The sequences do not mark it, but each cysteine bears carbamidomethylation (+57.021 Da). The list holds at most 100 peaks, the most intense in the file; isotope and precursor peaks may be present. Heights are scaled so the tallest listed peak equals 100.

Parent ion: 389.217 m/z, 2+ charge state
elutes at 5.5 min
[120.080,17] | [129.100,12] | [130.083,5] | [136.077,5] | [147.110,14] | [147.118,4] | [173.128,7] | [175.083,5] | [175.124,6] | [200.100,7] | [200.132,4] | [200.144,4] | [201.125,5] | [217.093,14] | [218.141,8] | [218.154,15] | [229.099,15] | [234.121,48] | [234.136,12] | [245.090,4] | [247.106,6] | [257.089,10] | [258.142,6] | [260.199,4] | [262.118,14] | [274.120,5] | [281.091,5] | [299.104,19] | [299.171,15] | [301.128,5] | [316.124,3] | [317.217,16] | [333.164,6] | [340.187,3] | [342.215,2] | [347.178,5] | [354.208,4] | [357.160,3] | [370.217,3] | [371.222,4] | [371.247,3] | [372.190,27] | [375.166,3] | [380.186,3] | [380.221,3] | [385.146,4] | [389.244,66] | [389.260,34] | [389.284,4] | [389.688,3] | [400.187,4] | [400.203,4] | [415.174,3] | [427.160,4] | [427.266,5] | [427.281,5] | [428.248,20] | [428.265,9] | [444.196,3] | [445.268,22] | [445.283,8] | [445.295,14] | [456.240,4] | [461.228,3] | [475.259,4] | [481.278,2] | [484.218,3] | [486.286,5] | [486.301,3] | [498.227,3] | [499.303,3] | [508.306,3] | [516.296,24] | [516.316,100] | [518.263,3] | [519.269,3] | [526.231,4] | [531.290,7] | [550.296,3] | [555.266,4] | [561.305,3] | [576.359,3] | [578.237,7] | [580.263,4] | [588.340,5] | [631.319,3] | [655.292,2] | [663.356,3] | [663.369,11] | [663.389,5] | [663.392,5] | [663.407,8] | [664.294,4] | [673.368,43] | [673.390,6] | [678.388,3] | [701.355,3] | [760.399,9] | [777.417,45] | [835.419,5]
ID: NFAQVAK
Conf.: confident, 99%
Elemental formula: C35H56N10O10
Monoisotopic mass: 776.4181 Da
Matched intensity: 31%
Bonds covered: 6 of 6
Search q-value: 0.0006
Protein match: Protein disulfide-isomerase (A0A0K0E899)
Location: 378-384
Taxon: Strongyloides stercoralis
Interpreted peaks:
120.080,imm. F
147.110,y1
201.125,y2-NH3
218.154,y2
234.121,a2
245.090,b2-NH3
262.118,b2
299.171,AQV internal
316.124,b3-NH3
317.217,y3
427.266,y4-H2O
428.248,y4-NH3
444.196,b4-NH3
445.283,y4
516.316,y5
631.319,b6
663.389,y6

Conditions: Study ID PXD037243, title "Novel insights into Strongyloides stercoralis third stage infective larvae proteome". Origin (species): Strongyloides stercoralis. Experimental condition: material: infective third-stage larvae (iL3); time: 3 days agar plate culture; extract: RapiGest SF in TEAB lysate, tryptic digest. Digested with trypsin. Acquisition instrument: TripleTOF 5600.